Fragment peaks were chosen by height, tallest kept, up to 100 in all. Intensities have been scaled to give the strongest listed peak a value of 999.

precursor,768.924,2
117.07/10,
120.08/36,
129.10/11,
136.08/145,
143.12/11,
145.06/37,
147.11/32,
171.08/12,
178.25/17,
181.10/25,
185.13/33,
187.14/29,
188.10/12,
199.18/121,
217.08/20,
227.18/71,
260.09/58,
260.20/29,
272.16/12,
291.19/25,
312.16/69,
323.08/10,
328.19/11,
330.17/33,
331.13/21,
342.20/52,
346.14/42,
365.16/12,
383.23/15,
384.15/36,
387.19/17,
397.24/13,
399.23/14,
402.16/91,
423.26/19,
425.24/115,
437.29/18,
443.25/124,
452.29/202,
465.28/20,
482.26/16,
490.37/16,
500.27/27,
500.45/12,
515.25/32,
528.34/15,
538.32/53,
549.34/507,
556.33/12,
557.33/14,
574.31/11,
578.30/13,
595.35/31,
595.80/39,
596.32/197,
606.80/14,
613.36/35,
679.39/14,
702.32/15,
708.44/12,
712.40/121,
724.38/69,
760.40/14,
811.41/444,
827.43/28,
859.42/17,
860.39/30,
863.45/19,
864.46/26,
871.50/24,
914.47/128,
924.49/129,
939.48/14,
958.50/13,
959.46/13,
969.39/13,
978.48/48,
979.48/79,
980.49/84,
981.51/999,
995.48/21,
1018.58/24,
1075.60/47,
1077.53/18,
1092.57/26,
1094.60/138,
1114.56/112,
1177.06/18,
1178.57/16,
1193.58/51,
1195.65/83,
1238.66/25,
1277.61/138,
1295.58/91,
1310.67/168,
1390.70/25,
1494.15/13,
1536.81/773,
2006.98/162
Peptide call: LLDTIGISQPQWR[Label:13C(6)15N(4)]
Conf.: 99%
PTMs: a heavy SILAC label on R13
Monoisotopic mass: 1535.8335 Da
Explained intensity: 43%
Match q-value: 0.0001
Protein: Multifunctional protein CAD (CAD, P27708)
Protein's organism: Homo sapiens
Stretches of unproven order: P10-W12
Peak identities: 185.13 y1, 596.32 y4, 724.38 y5, 811.41 y6, 924.49 y7, 981.51 y8, 1094.60 y9, 1195.65 y10, 1310.67 y11, 227.18 b2, 342.20 b3, 443.25 b4, 556.33 b5, 613.36 b6, 425.24 b4-H2O, 538.32 b5-H2O, 595.35 b6-H2O, 708.44 b7-H2O, 199.18 a2, 528.34 a5, 217.08 DT internal, 272.16 TIG internal, 312.16 LDT-H2O internal, 330.17 LDT internal, 387.19 DTIG internal

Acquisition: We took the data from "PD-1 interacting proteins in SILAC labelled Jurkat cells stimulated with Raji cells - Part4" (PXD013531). Sample organism: Homo sapiens. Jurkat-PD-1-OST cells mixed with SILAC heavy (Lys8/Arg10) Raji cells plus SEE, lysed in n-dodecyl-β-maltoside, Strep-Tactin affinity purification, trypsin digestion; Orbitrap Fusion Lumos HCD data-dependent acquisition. Digested with trypsin. For these measurements the instrument was Orbitrap Fusion Lumos. Note that fragments of known charge are reported as if singly charged.